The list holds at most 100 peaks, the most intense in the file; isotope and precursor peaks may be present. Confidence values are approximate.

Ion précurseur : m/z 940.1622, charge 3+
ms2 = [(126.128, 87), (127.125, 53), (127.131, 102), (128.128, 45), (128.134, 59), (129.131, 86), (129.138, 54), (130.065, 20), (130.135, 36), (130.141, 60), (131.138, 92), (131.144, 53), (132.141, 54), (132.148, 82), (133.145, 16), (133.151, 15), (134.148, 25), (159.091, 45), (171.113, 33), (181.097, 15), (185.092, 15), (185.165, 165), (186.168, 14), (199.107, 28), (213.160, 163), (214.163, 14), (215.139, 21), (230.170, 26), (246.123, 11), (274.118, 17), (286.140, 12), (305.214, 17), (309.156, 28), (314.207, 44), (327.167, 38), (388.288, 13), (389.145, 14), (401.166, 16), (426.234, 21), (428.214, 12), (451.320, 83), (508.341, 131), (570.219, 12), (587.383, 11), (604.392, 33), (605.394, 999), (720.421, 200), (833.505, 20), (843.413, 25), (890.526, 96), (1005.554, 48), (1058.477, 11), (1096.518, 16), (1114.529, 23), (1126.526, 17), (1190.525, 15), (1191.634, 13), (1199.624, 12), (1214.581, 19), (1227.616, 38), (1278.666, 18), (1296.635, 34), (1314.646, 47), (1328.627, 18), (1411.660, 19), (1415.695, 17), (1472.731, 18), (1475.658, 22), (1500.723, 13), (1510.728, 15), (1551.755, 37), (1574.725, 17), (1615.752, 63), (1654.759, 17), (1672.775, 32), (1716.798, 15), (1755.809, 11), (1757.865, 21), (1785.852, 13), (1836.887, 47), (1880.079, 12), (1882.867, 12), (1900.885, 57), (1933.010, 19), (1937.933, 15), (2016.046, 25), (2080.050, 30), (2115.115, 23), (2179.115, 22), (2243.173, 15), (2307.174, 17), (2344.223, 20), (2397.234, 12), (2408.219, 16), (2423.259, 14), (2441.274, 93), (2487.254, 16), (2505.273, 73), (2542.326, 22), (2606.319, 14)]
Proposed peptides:
1. VLTPTQVM(ox)NRPSSISWDGLDPGK(tmtpro) (90%)
2. VLTPTQVMNRP(ox)SSISWDGLDPGK(tmtpro) (5%)
Localization is not certain.
Modified residues: oxidation on M8 and a TMTpro tag on K23
Elemental formula: C117[13C]7H201N31[15N]2O39S
Theoretical neutral mass: 2817.4656 Da
Share of listed intensity explained: 81%
Cleavages seen: 16 of 22
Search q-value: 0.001
Protein match: Phosphatidylethanolamine-binding protein 1 (Pebp1, P31044)
Measured neutral mass: 2817.465 Da
Residues whose order the peaks leave open: V1-L2, N9-I14
Ion assignments, taking the likeliest candidate: reporter 126.128; reporter 127.125; reporter 127.131; reporter 128.128; reporter 128.134; reporter 129.131; reporter 129.138; reporter 130.135; reporter 130.141; reporter 131.138; reporter 131.144; reporter 132.141; reporter 132.148; reporter 133.145; reporter 133.151; reporter 134.148; imm. W 159.091; int. GL 171.113; int. TP-H2O 181.097; int. PS 185.092; a2 185.165; a2 isotope 186.168; int. TP 199.107; b2 213.160; b2 isotope 214.163; int. LT 215.139; int. SW-CO 246.123; int. SW 274.118; int. DGL 286.140; whole tag 305.214; int. PTQ-H2O 309.156; b3 314.207; int. PTQ 327.167; int. SWD 389.145; int. DGLD 401.166; int. PTQV 426.234; int. TPTQ 428.214; y1 451.320; y2 508.341; y3-H2O 587.383; y3 605.394; y4 720.421; y5 833.505; y6 890.526; y7 1005.554; y8 1191.634; y9 1278.666; y15 1933.010; y16-CH4SO 2016.046; y16 2080.050; y17-CH4SO 2115.115; y17 2179.115; y18-CH4SO 2243.173; y18 2307.174; y19-CH4SO 2344.223; y19 2408.219; y20-CH4SO 2441.274; y20-H2O 2487.254; y20 2505.273; y21-CH4SO 2542.326; y21 2606.319

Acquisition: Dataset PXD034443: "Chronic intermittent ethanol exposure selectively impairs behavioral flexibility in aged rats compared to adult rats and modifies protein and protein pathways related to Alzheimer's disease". In terms of species, the sample is from Rattus norvegicus. Protease used: trypsin. MS used: Q Exactive HF.